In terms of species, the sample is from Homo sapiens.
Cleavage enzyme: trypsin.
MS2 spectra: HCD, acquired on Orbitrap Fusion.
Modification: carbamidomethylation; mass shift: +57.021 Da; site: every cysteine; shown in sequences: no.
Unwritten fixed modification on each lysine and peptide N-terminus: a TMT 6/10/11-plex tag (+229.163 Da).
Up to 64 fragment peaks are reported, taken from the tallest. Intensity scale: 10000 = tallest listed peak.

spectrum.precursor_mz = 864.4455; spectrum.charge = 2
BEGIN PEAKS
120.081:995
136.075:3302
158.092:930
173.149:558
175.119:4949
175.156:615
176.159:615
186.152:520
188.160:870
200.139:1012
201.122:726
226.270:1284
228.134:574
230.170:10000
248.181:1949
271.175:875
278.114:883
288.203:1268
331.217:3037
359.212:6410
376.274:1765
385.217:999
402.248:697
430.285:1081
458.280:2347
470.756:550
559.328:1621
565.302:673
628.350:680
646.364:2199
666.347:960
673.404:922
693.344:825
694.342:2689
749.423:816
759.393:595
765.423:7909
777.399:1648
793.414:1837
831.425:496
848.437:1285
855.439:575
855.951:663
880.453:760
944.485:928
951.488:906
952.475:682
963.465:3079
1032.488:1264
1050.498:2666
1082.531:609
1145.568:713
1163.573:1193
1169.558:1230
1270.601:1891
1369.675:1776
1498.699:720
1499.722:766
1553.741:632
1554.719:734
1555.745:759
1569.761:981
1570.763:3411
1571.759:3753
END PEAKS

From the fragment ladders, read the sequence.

Precursor m/z 864.4455, charge 2+, neutral mass 1726.876 Da.

y series from the C-terminal end, starting value H2O + H+ (19.018):
y1 175.119: +156.101 = R
y2 288.203: +113.084 = L/I
y3 402.248: +114.045 = N
y4 565.302: +163.054 = Y
y6 765.423: +200.121 = a gap (could be L/I + S, or T + V, in either order)
y7 880.453: +115.030 = D
y8 951.488: +71.035 = A
y9 1082.531: +131.043 = M
y10 1169.558: +87.027 = S
y11 1270.601: +101.043 = T
y12 1369.675: +99.074 = V
Intact peptide (MH+) less the final y ion: 358.21 = E with the terminal +229.16

Take a proton (1.007) as the start and read the b series from the N-terminus:
b1 359.212: +358.205 = E with the terminal +229.16
b2 458.280: +99.068 = V
b3 559.328: +101.048 = T
b4 646.364: +87.036 = S
b5 777.399: +131.035 = M
b6 848.437: +71.038 = A
b7 963.465: +115.028 = D
b8 1050.498: +87.033 = S
b9 1163.573: +113.075 = L/I

This spectrum was matched to EVTSMADSLYNIR, which has a computed mass of 1726.876 Da. The masses do not tell L from I, so that choice is not read from the ladders.

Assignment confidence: confident
Annotated peaks:
175.12: y1+
288.20: y2+
402.25: y3+
565.30: y4+
765.42: y6+
880.45: y7+
951.49: y8+
1082.53: y9+
1169.56: y10+
1270.60: y11+
1369.68: y12+
359.21: b1+
458.28: b2+
559.33: b3+
646.36: b4+
777.40: b5+
848.44: b6+
963.47: b7+
1050.50: b8+
1163.57: b9+
158.09: y1-NH3+
271.18: y2-NH3+
385.22: y3-NH3+
628.35: b4-H2O+
759.39: b5-H2O+
1032.49: b8-H2O+
1145.57: b9-H2O+
331.22: a1+
430.29: a2+
855.44: prec-H2O++
200.14: internal-NI-CO
201.12: internal-VT
228.13: internal-NI
278.11: internal-YN
136.08: Y immonium
230.17: whole tag